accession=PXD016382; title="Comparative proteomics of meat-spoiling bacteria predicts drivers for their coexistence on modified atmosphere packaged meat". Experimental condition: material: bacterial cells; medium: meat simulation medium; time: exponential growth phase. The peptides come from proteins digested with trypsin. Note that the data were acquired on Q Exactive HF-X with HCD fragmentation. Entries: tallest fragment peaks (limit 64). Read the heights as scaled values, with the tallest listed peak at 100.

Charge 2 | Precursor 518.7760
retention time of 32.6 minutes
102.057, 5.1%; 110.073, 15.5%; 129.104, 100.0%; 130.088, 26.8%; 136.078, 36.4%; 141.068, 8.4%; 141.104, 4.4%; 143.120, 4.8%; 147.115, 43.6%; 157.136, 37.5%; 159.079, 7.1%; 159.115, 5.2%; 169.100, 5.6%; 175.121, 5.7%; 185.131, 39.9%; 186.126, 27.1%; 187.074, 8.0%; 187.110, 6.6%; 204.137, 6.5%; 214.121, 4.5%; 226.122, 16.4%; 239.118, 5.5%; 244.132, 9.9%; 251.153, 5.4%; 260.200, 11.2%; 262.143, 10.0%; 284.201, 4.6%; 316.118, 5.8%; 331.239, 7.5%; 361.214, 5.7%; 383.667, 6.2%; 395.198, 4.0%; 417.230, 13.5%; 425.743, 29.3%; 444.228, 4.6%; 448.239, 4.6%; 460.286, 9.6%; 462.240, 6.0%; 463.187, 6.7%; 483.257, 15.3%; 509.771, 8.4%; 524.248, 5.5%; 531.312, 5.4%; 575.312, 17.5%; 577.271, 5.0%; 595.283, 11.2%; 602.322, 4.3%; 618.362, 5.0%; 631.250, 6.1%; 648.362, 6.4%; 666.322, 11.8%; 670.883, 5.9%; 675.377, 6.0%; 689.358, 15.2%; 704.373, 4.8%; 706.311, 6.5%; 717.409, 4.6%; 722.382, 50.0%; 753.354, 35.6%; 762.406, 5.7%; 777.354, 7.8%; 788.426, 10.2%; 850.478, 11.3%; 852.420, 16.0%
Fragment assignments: 147.115 -> y1 +K, 260.200 -> y2 +L, 331.239 -> y3 +A, 460.286 -> y4 +E, 575.312 -> y5 +D, 722.382 -> y6 +F, 850.478 -> y7 +K, 425.743 -> y7^2, 483.257 -> y8^2 +D, 187.074 -> b2 +AD, 462.240 -> b4 +KF, 577.271 -> b5 +D, 706.311 -> b6 +E, 777.354 -> b7 +A, 129.104 -> y1-H2O, 130.088 -> y1-NH3, 704.373 -> y6-H2O, 417.230 -> y7-NH3^2, 444.228 -> b4-H2O, 159.079 -> a2, 509.771 -> parent-H2O^2, 316.118 -> int. DEA, 463.187 -> int. FDEA, 102.057 -> immonium E
Shortlist:
- ADKFDEALK	99%
Calculated monoisotopic mass: 1035.5237 Da
Precursor mass error: +13.3 ppm
Bonds covered: 8 of 8
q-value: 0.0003
From protein: TPM domain-containing protein (RAK27_04940, A0AAW9K3P4)
Location: 150-158
Protein's organism: Carnobacterium maltaromaticum
Precursor neutral mass: 1035.537 Da
Stretches of unproven order: none
Apparently also in the isolation window: ALVSAAEM(ox)TK/2 at m/z 518.78, with 185.131 -> b2, 284.201 -> b3, 524.248 -> y4, 595.283 -> y5, 666.322 -> y6, 753.354 -> y7, 852.420 -> y8